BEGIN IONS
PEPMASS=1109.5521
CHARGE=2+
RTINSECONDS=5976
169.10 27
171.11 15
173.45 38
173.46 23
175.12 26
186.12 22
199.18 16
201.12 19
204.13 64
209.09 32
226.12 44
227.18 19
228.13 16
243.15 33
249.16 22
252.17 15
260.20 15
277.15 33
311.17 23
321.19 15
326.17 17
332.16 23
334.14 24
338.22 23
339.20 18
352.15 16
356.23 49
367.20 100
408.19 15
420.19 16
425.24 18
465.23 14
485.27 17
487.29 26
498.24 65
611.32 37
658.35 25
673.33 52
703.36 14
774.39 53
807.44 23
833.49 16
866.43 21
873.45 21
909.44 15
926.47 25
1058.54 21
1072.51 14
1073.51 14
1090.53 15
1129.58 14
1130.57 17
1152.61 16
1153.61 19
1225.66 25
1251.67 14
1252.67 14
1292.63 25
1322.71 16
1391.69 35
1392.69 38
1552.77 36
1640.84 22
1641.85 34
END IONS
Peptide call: NKLENNNVYANAVYLMYGK
Confidence: firm
Theoretical neutral mass: 2217.0888 Da
Error: +0.4 ppm
Protein match: Methyltransferase domain protein (HMPREF0397_0624, D5RBN9)
Position in protein: 382-400
Species: Fusobacterium nucleatum
What each peak is:
171.11,internal AV
186.12,y(2)-H2O
204.13,y(2)
226.12,b(2)-NH3
243.15,b(2)
249.16,internal YL-CO
277.15,internal YL
338.22,b(3)-H2O
339.20,b(3)-NH3
356.23,b(3)
367.20,y(3)
408.19,internal YLM
420.19,internal YANA
485.27,b(4)
498.24,y(4)
611.32,y(5)
673.33,b(12)++
774.39,y(6)
873.45,y(7)
909.44,b(8)-NH3
926.47,b(8)
1058.54,y(9)
1072.51,b(9)-NH3
1073.51,b(9)-NH3 isotope
1129.58,y(10)
1130.57,y(10) isotope
1292.63,y(11)

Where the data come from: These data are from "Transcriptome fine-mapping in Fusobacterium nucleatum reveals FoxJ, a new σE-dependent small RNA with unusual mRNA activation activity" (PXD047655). The sample derives from Fusobacterium nucleatum subsp. nucleatum ATCC 23726. The sample: strain: ATCC 23726; material: cells; genome: NZ_CP028109.1. The peptides result from digestion with trypsin. The peptide ions were fragmented by HCD; the mass spectrometer was Orbitrap Fusion.